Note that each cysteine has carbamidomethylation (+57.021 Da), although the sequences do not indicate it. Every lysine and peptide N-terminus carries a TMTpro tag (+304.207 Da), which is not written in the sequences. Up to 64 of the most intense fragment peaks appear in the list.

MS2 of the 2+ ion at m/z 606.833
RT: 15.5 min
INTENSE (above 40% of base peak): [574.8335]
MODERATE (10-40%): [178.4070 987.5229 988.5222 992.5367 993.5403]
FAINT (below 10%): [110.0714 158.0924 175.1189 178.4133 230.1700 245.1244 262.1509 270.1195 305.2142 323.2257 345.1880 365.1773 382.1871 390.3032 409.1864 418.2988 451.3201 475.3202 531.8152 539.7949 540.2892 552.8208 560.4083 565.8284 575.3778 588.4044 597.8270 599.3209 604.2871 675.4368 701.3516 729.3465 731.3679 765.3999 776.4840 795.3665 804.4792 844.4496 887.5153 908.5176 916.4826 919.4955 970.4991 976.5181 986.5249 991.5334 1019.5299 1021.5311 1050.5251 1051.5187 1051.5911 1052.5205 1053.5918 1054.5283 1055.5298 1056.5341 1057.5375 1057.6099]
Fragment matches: {"158.0924": "y1-NH3", "175.1189": "y1", "245.1244": "y2-NH3", "262.1509": "y2", "305.2142": "whole tag", "345.1880": "y3-CH4SO", "390.3032": "a1", "409.1864": "y3", "418.2988": "b1", "475.3202": "b2", "560.4083": "a3", "574.8335": "prec-CH4SO²⁺", "588.4044": "b3", "597.8270": "prec-H2O²⁺", "675.4368": "b4", "731.3679": "y7-CH4SO", "776.4840": "a5", "795.3665": "y7", "804.4792": "b5", "887.5153": "b6-CH4SO"}
Peptide: LGLSEM[Oxidation]SR, 90%
PTMs: oxidation on M6
Elemental formula: C44[13C]7H90N12[15N]2O17S
Monoisotopic mass: 1211.6505 Da
Backbone bonds with an ion: 7 of 7
Precursor neutral mass: 1211.651 Da
Residues whose order the peaks leave open: none

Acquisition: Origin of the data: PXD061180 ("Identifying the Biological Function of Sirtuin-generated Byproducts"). The sample derives from Homo sapiens. Recorded for this sample: strain: HCT116; material: cell lysate; extract: soluble fraction after 48-58 °C heat gradient; multiplexed treatments: water control, O-acetyl-ADP-ribose, ADP-ribose, nicotinamide, NAD, AMP (1 mM each). Proteins were subjected to digestion with trypsin. Fragmentation was carried out by HCD, with Orbitrap Fusion Lumos as the instrument.